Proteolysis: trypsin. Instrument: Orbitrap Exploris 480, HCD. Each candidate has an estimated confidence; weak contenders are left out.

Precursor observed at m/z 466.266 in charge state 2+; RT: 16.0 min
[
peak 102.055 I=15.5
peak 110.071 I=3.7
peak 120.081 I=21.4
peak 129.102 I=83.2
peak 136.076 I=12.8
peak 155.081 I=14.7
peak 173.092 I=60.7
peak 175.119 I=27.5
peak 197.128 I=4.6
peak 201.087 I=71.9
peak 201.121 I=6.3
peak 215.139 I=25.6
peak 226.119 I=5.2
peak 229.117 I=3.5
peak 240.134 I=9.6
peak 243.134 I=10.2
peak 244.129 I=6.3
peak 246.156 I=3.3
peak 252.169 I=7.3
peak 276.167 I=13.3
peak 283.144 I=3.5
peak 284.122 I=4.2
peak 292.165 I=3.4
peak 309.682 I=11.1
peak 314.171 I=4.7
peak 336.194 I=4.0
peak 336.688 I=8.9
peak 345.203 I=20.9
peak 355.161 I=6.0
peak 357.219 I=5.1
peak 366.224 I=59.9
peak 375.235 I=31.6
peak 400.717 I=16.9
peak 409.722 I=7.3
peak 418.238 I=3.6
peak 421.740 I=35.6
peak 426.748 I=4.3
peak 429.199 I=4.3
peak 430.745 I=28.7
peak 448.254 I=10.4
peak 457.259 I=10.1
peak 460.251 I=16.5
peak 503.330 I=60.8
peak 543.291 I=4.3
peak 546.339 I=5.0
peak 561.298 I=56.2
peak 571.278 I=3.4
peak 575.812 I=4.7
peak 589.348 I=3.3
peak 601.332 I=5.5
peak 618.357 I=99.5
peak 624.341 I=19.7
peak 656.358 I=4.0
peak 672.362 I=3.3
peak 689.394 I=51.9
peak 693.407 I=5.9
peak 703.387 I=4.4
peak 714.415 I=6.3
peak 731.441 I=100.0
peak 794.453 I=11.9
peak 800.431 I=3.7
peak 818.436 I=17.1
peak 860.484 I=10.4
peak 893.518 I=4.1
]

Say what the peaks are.
y_1	175.12
y_2	276.17
y_3	375.24
y_4	503.33
y_4(2+)	252.17
y_5	618.36
y_5(2+)	309.68
y_6	731.44
y_6(2+)	366.22
y_7	860.48
y_7(2+)	430.75
b_2	201.09
b_3	314.17
b_4	429.20
b_6	656.36
y_5-17	601.33
y_6-17	714.42
y_7-18(2+)	421.74
a_2	173.09
precursor-18(2+)	457.26
VT internal	201.12
EL-28 internal	215.14
LD internal	229.12
EL internal	243.13
DK internal	244.13
imm. E	102.06

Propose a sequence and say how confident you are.
AELDKVTR, 99%

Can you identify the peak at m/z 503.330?
m/z 503.330, ion y_4, the last 4 residues (KVTR), charge 1+.

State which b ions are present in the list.
b2, b3, b4 and b6.

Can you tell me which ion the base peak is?
The peak at m/z 731.441 comes from y_6, that is, the last 6 residues (LDKVTR), charge 1+.